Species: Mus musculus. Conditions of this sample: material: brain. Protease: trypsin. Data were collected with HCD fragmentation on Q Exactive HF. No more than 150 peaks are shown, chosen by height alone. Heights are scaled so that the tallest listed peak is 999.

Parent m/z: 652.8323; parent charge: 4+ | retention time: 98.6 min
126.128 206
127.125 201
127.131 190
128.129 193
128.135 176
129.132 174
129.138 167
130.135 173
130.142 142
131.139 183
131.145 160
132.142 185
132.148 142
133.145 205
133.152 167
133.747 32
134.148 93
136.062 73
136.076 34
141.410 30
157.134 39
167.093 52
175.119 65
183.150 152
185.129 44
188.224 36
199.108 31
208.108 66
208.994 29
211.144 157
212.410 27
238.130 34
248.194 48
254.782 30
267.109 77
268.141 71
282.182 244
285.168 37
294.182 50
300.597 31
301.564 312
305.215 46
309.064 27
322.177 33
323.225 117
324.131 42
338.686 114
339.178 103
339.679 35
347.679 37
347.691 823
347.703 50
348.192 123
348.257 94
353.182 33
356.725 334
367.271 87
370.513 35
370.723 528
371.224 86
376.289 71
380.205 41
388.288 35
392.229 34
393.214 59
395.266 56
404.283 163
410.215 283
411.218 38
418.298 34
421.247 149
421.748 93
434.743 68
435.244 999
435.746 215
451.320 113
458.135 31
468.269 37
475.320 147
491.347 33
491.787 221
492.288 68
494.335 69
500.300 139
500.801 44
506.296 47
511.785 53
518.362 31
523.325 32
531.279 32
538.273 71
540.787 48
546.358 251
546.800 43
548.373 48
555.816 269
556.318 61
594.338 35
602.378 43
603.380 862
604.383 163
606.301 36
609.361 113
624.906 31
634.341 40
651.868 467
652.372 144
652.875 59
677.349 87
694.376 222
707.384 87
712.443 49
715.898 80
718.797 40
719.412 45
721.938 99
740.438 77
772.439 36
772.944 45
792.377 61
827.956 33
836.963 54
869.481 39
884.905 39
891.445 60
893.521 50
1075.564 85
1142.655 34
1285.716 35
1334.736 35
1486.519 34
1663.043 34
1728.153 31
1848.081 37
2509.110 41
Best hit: (+304.21)-VAAGHELQPLAIVDQRPS(+79.97)S(+79.97)R (90%)
Molecular formula: C100[13C]7H181N31[15N]2O38P2
Theoretical neutral mass: 2607.2896 Da
Precursor error: +4.0 ppm
Explained intensity: 51%
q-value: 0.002
Source protein: Gap junction alpha-1 protein (Gja1, P23242)
Stretches of unproven order: P9-S19
Explained peaks: 175.119 [y1], 404.283 [b1], 475.320 [b2], 546.358 [b3], 603.380 [b4], 740.438 [b5], 370.723 [b5^2+], 869.481 [b6], 435.244 [b6^2+], 491.787 [b7^2+], 555.816 [b8^2+], 376.289 [a1], 518.362 [a3], 712.443 [a5], 282.182 [internal-PLA], 324.131 [internal-GHE], 395.266 [internal-PLAI], 494.335 [internal-PLAIV], 609.361 [internal-PLAIVD], 305.215 [intact tag], 126.128 [tag reporter], 127.125 [tag reporter], 127.131 [tag reporter], 128.129 [tag reporter], 128.135 [tag reporter], 129.132 [tag reporter], 129.138 [tag reporter], 130.135 [tag reporter], 130.142 [tag reporter], 131.139 [tag reporter], 131.145 [tag reporter], 132.142 [tag reporter], 132.148 [tag reporter], 133.145 [tag reporter], 133.152 [tag reporter], 134.148 [tag reporter], 371.224 [b5^2+ iso1], 435.746 [b6^2+ iso1], 492.288 [b7^2+ iso1], 556.318 [b8^2+ iso1], 604.383 [b4 iso1]